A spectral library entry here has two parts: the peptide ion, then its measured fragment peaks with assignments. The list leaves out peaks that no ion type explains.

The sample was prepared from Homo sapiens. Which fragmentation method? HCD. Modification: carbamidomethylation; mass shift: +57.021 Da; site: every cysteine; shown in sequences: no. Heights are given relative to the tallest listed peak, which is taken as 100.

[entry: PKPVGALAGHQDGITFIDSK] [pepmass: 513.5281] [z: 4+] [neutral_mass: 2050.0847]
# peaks
- 110.071=10 immonium H
- 120.081=50 immonium F
- 129.102=100 y1-H2O+
- 130.086=13 y1-NH3+
- 147.113=23 y1+
- 157.134=10 internal AL-CO
- 169.133=25 internal PV-CO
- 185.128=10 internal AL
- 197.128=17 internal PV
- 215.139=12 internal IT
- 216.134=16 y2-H2O+
- 221.128=40 internal TF-CO
- 226.155=56 b2+
- 234.145=98 y2+
- 249.123=22 internal TF
- 254.150=9 internal PVG
- 266.124=11 internal HQ
- 325.187=17 internal PVGA
- 331.160=10 y3-H2O+
- 349.171=57 y3+
- 355.687=9 y6++
- 462.255=68 y4+
- 550.333=21 b6+
- 609.323=69 y5+
- 614.825=72 b13++
- 630.810=10 y11++
- 671.365=22 b14++
- 694.844=25 y13++
- 710.370=73 y6+
- 721.888=9 b15++
- 1123.549=10 y10+
- 1124.552=12 y10+ M+1
Assignment confidence: 0.99

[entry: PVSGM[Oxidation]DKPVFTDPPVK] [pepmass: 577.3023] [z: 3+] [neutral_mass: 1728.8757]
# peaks
- 120.081=5 immonium F
- 129.103=10 y1-H2O+
- 130.087=4 y1-NH3+
- 147.113=5 y1+
- 169.134=47 a2+
- 197.129=20 b2+
- 244.130=2 internal DK
- 284.161=4 b3+
- 292.097=2 internal SGM[Oxidation]
- 294.182=4 internal PPV
- 343.236=8 y3+
- 407.124=5 internal SGM[Oxidation]D
- 422.277=6 y4-H2O+
- 440.288=100 y4+
- 500.281=3 y9++
- 560.273=5 internal PVFTD
- 603.247=4 b6+
- 636.806=3 b12-H2O++
- 637.298=2 b12-NH3++
- 645.806=8 b12++
- 667.344=1 b7-CH4SO+
- 731.343=6 b7+
- 735.386=6 y14-CH4SO++
- 767.387=10 y14++
- 803.426=6 y7+
- 816.921=4 y15++
- 902.506=1 y8+
- 999.557=15 y9+
Assignment confidence: 0.99

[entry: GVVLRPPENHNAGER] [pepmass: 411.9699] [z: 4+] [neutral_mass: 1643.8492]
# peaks
- 110.072=31 immonium H
- 129.102=97 a2+
- 157.097=20 b2+
- 175.119=22 y1+
- 342.164=19 y6++
- 361.182=14 y3+
- 369.261=13 internal VLR
- 390.673=8 y7-NH3++
- 399.185=9 y7++
- 426.207=3 y11+++
- 432.220=35 y4+
- 463.904=42 y12+++
- 490.920=7 b14+++
- 496.926=100 y13+++
- 546.263=58 y5+
- 552.249=4 y10-NH3++
- 560.760=22 y10++
- 630.295=10 y11-NH3++
- 638.810=4 y11++
- 683.316=9 y6+
- 695.354=12 y12++
Assignment confidence: 0.99

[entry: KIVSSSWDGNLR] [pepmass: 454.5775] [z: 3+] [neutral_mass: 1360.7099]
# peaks
- 158.093=3 y1-NH3+
- 159.092=77 immonium W
- 175.119=13 y1+
- 242.186=3 b2+
- 246.124=4 internal SW-CO
- 256.106=3 internal SW-H2O
- 271.176=4 y2-NH3+
- 274.118=6 internal SW
- 287.098=4 internal DGN
- 288.203=7 y2+
- 302.112=3 internal WD
- 313.259=3 a3+
- 323.244=5 b3-H2O+
- 341.254=9 b3+
- 361.172=4 internal VSSS
- 372.177=13 y6-NH3++
- 385.219=4 y3-NH3+
- 389.146=2 internal SWD
- 402.246=7 y3+
- 410.277=5 b4-H2O+
- 428.287=5 b4+
- 442.240=5 y4-NH3+
- 459.267=91 y4+
- 497.308=7 b5-H2O+
- 515.319=7 b5+
- 556.280=8 y5-H2O+
- 557.271=6 y5-NH3+
- 574.292=100 y5+
- 584.342=11 b6-H2O+
- 602.351=22 b6+
- 742.362=4 y6-H2O+
- 760.370=15 y6+
- 847.409=2 y7+
Assignment confidence: 0.99

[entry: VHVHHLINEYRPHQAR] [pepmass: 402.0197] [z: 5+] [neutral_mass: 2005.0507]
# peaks
- 110.072=72 immonium H
- 136.077=9 immonium Y
- 175.120=14 y1+
- 209.140=17 a2+
- 223.157=8 internal HL-CO
- 237.136=48 b2+
- 246.157=17 y2+
- 251.151=11 internal HL
- 275.127=6 internal HH
- 305.666=7 b5++
- 309.837=34 y7+++
- 336.205=16 b3+
- 362.207=6 b6++
- 374.220=33 y3+
- 382.206=21 y15^5
- 382.406=20 y15^5 M+1
- 382.607=9 y15^5 M+2
- 382.719=8 y6++
- 464.252=39 y7++
- 473.263=11 b4+
- 487.282=7 internal VHHL
- 511.256=16 internal HVHH
- 511.941=24 y12+++
- 528.773=19 y8++
- 557.628=8 y13+++
- 577.281=20 y9-NH3++
- 585.795=100 y9++
- 608.330=16 y5+
- 610.325=9 b5+
- 633.827=7 y10-NH3++
- 642.337=53 y10++
- 698.879=22 y11++
- 767.411=7 y12++
Assignment confidence: 0.99